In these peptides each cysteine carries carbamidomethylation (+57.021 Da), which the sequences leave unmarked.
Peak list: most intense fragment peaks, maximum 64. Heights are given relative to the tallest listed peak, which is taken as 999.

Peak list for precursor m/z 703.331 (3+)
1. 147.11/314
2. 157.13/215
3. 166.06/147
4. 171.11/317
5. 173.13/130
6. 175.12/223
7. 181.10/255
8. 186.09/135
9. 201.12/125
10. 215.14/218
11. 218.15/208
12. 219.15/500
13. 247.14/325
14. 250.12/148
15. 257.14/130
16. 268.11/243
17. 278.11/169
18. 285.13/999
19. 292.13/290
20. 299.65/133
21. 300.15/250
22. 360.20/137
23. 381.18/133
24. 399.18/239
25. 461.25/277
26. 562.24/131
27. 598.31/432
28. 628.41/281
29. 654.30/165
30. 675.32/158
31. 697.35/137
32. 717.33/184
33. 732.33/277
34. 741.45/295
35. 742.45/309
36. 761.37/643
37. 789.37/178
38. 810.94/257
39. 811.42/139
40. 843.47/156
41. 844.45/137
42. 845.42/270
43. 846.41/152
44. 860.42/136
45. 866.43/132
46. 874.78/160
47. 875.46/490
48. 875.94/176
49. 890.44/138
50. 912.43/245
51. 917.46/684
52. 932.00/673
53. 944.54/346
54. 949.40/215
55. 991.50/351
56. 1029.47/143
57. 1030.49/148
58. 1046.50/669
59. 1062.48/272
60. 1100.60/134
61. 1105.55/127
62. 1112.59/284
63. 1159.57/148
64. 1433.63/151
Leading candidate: FHNYINCIEGVYHTGQR
ID confidence: near certain
Alternatives: none found
PTMs: only the fixed ones
Molecular formula: C93H134N28O27S
Share of listed intensity explained: 46%
Bonds covered: 14 of 16
Fragment assignments:
175.12,y1
186.09,int. GQ
250.12,int. NY-28
257.14,a2
278.11,int. NY
285.13,b2
299.65,y5(2+)
300.15,int. IEG
360.20,y3
381.18,y6(2+)
399.18,b3
461.25,y4
562.24,b4
598.31,y5
675.32,b5
717.33,y12(2+)
761.37,y6
789.37,b6
846.41,y14-18(2+)
860.42,y7
912.43,y15(2+)
917.46,y8
949.40,b7
1029.47,y9-17
1046.50,y9
1062.48,b8
1159.57,y10
1433.63,y12

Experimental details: Digestion: trypsin.